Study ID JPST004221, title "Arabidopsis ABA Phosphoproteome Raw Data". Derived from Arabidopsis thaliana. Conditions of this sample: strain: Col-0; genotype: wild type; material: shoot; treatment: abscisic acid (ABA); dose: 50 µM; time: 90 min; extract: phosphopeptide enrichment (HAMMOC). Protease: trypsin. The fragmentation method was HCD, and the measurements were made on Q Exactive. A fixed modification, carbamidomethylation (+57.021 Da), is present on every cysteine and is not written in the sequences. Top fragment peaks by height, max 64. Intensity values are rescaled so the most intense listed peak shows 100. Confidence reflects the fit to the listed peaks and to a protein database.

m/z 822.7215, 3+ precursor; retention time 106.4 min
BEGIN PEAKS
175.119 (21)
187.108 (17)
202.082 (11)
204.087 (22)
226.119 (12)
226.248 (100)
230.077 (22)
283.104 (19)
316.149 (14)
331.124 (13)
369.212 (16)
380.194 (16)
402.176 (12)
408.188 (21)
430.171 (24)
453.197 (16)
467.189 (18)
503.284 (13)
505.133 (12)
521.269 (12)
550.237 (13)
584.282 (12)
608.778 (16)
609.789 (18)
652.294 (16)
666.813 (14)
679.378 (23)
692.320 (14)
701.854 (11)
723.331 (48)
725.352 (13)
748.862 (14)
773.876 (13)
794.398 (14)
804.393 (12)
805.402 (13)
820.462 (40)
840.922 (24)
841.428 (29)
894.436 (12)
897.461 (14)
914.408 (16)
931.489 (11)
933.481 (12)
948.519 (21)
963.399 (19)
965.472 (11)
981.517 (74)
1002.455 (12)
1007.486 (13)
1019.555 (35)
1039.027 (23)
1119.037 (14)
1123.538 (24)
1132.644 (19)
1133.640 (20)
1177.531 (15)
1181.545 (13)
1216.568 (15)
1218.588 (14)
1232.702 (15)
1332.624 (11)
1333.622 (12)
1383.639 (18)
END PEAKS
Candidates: {"NDCDPALALLGDYIDKEDSSVR": "90%"}
Mods: only the fixed ones
Precursor mass error: +1.9 ppm
Bond coverage: 10 of 21
Protein's organism: Arabidopsis thaliana
Measured neutral mass: 2465.143 Da
Order not fixed by the main ion series: N1-D2, P5-A6, G11-K16, E17-V21
Labelled peaks:
mz,ion
175.119,y1
202.082,a2
230.077,b2
505.133,b4
692.320,y6
748.862,y13²⁺
805.402,y14²⁺
840.922,y15²⁺
841.428,y15²⁺ iso1
897.461,y16²⁺
981.517,y18²⁺
1039.027,y19²⁺
1119.037,y20²⁺
1383.639,y12